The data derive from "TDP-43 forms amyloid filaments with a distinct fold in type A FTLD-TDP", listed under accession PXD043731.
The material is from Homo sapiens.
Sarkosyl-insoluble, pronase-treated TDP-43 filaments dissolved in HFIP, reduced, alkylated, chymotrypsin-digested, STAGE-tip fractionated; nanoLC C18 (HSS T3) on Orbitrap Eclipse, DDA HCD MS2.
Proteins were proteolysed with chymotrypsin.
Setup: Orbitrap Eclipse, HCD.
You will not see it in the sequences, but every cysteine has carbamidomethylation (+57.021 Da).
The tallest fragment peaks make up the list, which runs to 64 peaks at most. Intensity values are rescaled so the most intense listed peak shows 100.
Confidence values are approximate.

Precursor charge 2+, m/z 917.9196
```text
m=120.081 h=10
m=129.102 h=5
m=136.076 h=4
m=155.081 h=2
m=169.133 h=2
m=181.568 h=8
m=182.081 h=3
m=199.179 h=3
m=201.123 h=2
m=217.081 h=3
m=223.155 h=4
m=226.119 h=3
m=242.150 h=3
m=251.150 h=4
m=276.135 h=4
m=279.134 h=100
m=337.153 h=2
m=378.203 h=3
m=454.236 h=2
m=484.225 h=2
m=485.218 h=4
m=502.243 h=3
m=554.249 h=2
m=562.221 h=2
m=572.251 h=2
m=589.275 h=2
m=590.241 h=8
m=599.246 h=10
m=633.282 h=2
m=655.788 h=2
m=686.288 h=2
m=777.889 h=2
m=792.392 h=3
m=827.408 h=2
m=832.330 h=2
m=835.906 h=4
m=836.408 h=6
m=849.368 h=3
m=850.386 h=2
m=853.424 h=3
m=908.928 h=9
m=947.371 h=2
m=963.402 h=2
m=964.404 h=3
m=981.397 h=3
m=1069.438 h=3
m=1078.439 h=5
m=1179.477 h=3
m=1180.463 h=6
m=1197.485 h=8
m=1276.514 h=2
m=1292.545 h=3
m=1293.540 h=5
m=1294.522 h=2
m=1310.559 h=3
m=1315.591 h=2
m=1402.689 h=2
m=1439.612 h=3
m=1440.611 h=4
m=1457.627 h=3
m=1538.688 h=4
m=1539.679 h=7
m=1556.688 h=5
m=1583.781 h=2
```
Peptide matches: {"QNKMSNYDTDLFVPY": "99%"}
PTMs: none
Precursor mass error: +0.2 ppm
Share of listed intensity explained: 72%
Cleavages seen: 8 of 14
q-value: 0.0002
Source protein: Alanine--tRNA ligase, cytoplasmic (AARS1, P49588)
Measured neutral mass: 1833.825 Da
Residues whose order the peaks leave open: Q1-M4, N6-D8, T9-D10
Interpreted peaks: {"120.081": "imm(F)", "136.076": "imm(Y)", "182.081": "y1", "217.081": "int(DT)", "279.134": "y2", "378.203": "y3", "484.225": "b4-H2O", "485.218": "b4-NH3", "502.243": "b4", "572.251": "b5-NH3", "589.275": "b5", "590.241": "b10-H2O^2+", "599.246": "b10^2+", "655.788": "b11^2+", "686.288": "b6-NH3", "836.408": "y7-H2O", "849.368": "b7-NH3", "963.402": "b8-H2O", "964.404": "b8-H2O isotope", "981.397": "b8", "1179.477": "b10-H2O", "1180.463": "b10-NH3", "1197.485": "b10", "1292.545": "b11-H2O", "1293.540": "b11-NH3", "1310.559": "b11", "1315.591": "y11-H2O", "1439.612": "b12-H2O", "1440.611": "b12-NH3", "1457.627": "b12", "1538.688": "b13-H2O", "1539.679": "b13-NH3", "1556.688": "b13"}